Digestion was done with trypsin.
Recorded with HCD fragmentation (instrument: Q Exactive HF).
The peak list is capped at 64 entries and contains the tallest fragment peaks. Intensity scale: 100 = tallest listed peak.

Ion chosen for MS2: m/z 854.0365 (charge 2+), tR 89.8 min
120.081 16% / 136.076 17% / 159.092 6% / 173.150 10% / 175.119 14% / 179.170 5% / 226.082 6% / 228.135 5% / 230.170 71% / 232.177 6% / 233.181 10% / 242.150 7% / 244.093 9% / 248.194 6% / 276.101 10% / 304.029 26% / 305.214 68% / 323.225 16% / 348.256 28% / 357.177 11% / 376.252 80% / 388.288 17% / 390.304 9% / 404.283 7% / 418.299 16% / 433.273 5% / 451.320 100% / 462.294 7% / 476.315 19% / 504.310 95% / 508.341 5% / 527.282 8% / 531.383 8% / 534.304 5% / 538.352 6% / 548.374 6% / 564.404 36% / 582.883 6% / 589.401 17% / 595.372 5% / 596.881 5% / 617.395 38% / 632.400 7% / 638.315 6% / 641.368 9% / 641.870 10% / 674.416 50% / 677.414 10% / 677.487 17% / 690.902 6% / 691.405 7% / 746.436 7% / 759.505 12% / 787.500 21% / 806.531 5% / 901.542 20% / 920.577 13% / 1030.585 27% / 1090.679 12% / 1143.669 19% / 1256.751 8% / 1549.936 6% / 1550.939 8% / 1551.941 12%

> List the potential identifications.
1. (tmtpro)-AQLGLNELLK(tmtpro), probability 99%

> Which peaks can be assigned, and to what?
226.082 int(NE-H2O)
228.135 int(LN)
242.150 int(QL)
244.093 int(NE)
305.214 intact tag
348.256 a1
357.177 int(LNE)
376.252 b1
451.320 y1
476.315 a2
504.310 b2
564.404 y2
589.401 a3
617.395 b3
674.416 b4
677.487 y3
759.505 a5
787.500 b5
806.531 y4
901.542 b6
920.577 y5
1030.585 b7
1090.679 y7
1143.669 b8
1256.751 b9

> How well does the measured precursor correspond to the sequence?
By calculation the m/z is 854.0367, which means an error of -0.2 ppm.

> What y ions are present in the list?
y1, y2, y3, y4, y5 and y7.